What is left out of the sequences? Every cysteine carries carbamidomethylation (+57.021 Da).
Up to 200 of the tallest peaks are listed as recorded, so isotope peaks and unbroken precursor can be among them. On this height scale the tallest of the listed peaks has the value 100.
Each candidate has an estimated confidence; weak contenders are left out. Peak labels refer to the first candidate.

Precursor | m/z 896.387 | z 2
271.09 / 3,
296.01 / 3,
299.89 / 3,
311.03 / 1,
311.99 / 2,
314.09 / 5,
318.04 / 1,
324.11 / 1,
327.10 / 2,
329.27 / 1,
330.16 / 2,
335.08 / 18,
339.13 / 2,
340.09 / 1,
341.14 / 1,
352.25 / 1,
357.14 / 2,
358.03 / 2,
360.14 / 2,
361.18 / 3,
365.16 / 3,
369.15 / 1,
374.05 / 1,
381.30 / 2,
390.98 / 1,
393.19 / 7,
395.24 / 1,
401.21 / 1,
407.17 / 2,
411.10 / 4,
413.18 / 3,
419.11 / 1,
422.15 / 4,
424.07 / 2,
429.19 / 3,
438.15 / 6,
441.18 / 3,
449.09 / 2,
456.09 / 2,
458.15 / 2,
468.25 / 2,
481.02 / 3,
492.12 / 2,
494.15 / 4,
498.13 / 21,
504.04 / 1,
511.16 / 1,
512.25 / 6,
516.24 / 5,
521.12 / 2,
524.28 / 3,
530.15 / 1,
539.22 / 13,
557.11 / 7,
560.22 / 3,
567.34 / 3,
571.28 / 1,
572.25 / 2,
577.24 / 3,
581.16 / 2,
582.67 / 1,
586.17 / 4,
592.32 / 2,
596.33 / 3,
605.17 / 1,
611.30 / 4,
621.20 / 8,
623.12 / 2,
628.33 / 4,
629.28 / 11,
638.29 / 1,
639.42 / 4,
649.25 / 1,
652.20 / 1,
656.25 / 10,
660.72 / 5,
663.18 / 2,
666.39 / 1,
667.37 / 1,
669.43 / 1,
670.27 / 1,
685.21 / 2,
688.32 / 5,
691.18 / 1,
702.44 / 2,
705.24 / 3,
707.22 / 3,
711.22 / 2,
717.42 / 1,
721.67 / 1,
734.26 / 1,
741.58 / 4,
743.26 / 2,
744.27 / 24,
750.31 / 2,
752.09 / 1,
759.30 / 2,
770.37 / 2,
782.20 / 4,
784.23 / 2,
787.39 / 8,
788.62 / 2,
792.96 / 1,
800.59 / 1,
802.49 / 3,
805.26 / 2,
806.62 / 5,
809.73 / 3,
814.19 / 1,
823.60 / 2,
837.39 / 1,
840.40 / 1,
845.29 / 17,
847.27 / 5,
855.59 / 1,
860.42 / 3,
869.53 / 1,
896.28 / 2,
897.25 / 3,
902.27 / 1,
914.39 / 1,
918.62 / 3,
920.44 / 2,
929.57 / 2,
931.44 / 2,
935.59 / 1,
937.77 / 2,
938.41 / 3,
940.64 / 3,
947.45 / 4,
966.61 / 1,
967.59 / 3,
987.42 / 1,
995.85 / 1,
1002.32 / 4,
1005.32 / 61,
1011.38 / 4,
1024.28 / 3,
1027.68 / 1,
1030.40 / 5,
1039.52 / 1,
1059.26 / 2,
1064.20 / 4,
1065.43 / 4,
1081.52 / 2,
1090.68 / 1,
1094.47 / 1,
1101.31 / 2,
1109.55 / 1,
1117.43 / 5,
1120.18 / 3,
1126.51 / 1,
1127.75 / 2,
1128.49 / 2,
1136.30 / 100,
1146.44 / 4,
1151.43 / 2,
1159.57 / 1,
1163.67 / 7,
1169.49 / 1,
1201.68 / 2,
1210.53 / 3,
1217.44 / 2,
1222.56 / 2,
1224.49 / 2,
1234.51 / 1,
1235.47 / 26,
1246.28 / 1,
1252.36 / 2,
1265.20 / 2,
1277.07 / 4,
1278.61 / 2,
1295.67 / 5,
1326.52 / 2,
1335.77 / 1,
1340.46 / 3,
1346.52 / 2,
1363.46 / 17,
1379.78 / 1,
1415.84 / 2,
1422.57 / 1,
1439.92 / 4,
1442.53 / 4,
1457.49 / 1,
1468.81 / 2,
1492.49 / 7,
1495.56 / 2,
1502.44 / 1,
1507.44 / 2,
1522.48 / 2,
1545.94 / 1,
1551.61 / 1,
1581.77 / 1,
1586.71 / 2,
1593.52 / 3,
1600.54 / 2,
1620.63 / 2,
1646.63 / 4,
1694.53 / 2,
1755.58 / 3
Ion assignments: 1136.30 y8, 1005.32 y7, 1235.47 y9, 744.27 y5, 498.13 y3, 335.08 y2, 845.29 y6, 1363.46 y10, 539.22 b5-18, 629.28 y4, 656.25 b6, 787.39 b7, 1492.49 y11, 1030.40 b9-18, 947.45 b8, 411.10 b4-18, 1146.44 b10-17, 628.33 a6, 429.19 b4, 770.37 b7-17, 1346.52 y10-17
Top hit: VTVEQVMCTDMYCR, almost certain, 99%
Mods: only the fixed ones
Calculated monoisotopic mass: 1790.7460 Da
Intensity explained: 47%
Backbone bonds with an ion: 10 of 13
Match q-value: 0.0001
Order not fixed by the main ion series: V1-V3, C13-R14

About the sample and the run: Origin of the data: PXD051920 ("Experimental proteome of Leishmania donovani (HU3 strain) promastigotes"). The sample under study is from Leishmania donovani. Sample details: strain: HU3; material: promastigote cells; time: mid-logarithmic growth phase; medium: RPMI with 10% fetal bovine serum and hemin. The protein sample was treated with trypsin for digestion. Recorded on LTQ Orbitrap Velos. Fragment tolerance: 0.5 m/z.